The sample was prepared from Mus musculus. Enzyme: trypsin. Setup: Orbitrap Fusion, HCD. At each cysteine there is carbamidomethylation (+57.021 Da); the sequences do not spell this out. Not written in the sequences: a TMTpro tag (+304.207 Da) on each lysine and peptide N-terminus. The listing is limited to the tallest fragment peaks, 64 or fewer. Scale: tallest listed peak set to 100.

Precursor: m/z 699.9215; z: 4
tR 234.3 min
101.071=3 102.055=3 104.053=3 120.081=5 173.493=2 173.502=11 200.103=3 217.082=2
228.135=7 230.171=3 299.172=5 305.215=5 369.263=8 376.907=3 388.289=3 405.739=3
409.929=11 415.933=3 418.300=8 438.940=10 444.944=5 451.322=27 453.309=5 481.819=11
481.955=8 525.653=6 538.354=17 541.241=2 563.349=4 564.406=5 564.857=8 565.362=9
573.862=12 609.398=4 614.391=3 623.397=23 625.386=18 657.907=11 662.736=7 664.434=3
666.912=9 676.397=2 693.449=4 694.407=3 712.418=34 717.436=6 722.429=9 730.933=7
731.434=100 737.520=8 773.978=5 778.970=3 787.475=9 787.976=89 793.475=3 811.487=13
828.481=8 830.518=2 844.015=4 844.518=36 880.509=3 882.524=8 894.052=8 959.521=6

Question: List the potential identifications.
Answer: KPAGPSVSELIVQAVSSSK
Assignment confidence: high, 99%
Runners-up: none close

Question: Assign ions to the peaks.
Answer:
- 101.07: immonium Q
- 102.06: immonium E
- 200.10: internal-QA
- 217.08: internal-SE
- 228.14: internal-VQ
- 299.17: internal-VQA
- 305.22: whole tag
- 369.26: b1 2+
- 451.32: y1
- 453.31: b3 2+
- 481.82: b4 2+
- 538.35: y2
- 564.86: b6-H2O 2+
- 565.36: b6-H2O 2+ M+1
- 573.86: b6 2+
- 614.39: b7-H2O 2+
- 623.40: b7 2+
- 625.39: y3
- 657.91: b8-H2O 2+
- 666.91: b8 2+
- 694.41: y4-H2O
- 712.42: y4
- 722.43: b9-H2O 2+
- 731.43: b9 2+
- 737.52: b1
- 778.97: b10-H2O 2+
- 787.98: b10 2+
- 793.48: y5-H2O
- 811.49: y5
- 844.52: b11 2+
- 882.52: y6
- 894.05: b12 2+

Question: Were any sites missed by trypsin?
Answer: None were missed.

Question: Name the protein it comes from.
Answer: Histone H1.1 (H1-1, P43275), residues 36 to 54.

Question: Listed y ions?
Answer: y1, y2, y3, y4, y5 and y6.